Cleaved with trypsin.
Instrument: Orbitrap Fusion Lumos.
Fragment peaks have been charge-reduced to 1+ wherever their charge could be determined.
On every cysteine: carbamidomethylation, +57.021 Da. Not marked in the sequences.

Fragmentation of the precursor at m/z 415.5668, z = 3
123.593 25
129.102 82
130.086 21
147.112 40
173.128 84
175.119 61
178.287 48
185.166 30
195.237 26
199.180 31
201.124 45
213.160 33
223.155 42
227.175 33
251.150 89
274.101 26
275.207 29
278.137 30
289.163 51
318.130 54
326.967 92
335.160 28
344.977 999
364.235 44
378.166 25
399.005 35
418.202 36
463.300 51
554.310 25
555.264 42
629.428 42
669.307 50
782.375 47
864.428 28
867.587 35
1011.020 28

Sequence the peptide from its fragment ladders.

For precursor m/z 415.5668 and charge 3+: neutral mass 1243.679 Da.

y fragments, read from the C-terminus, starting with one water and one proton (19.018):
y1 175.119: +156.101 = R
y2 289.163: +114.044 = N
y3 418.202: +129.039 = E
y4 555.264: +137.062 = H
y5 669.307: +114.043 = N
y6 782.375: +113.068 = L/I
From the final y ion to the whole peptide (MH+): 462.31 = an unread stretch

b series, read from the N-terminus, starting from a proton (1.007):
b2 251.150: +250.143 = a gap consistent with H + L/I
b3 364.235: +113.085 = L/I
b4 463.300: +99.065 = V

That gives {250.143}LVLNHENR; these steps do not settle the rest. Each L may be isoleucine.

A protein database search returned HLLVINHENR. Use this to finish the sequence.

250.143 = HL (calculated 250.143)
Total: 1243.679 Da calculated, 1243.679 Da from the precursor.

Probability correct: 0.99
Labelled peaks: y1 175.119, y2 289.163, y3 418.202, y4 555.264, y4(2+) 278.137, y5 669.307, y5(2+) 335.160, y6 782.375, y9(2+) 554.310, b2 251.150, b3 364.235, b4 463.300, y7-NH3 864.428, a2 223.155